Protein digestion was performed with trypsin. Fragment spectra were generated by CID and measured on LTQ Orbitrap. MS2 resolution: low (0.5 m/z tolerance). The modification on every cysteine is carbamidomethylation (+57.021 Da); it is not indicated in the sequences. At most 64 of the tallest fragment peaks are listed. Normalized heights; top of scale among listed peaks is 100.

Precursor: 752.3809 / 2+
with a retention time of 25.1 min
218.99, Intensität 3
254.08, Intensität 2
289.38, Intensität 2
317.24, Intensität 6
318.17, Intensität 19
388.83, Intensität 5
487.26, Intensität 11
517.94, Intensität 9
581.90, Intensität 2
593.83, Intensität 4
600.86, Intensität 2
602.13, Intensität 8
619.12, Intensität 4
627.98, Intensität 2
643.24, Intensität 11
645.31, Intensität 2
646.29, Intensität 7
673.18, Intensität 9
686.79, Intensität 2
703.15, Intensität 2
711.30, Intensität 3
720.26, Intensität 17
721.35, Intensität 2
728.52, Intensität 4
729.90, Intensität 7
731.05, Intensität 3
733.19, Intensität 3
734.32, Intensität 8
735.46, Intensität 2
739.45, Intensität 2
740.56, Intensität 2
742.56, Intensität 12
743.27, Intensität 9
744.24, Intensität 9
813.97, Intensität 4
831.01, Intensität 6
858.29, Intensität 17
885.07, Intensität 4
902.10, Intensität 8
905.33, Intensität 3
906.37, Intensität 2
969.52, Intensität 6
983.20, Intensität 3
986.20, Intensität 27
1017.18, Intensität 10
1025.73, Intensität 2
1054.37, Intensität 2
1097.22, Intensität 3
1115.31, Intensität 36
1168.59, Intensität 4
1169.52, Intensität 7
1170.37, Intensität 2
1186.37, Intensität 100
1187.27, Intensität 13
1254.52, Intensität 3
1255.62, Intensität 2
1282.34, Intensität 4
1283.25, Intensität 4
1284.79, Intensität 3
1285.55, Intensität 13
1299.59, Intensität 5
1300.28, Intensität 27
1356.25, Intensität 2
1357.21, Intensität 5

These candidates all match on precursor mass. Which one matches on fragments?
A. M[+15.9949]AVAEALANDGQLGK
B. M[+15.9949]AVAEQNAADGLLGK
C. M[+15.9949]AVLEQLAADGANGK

Pick B, M[+15.9949]AVAEQNAADGLLGK. Looking at matched b and y ions, we get 16 for A, 23 for B and 12 for C.

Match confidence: 99%
Peak annotations:
b2	218.99
b3	318.17
b4	388.83
y5	487.26
b5	517.94
y12^2	593.83
y6	602.13
b6-H2O	627.98
y13^2	643.24
y7	673.18
precursor-H2O^2	743.27
b8-NH3	813.97
b8	831.01
y9	858.29
b9-NH3	885.07
b9	902.10
y10	986.20
b10	1017.18
y11-H2O	1097.22
y11	1115.31
y12	1186.37
b13-H2O	1282.34
b13-NH3	1283.25
y13	1285.55
b13	1300.28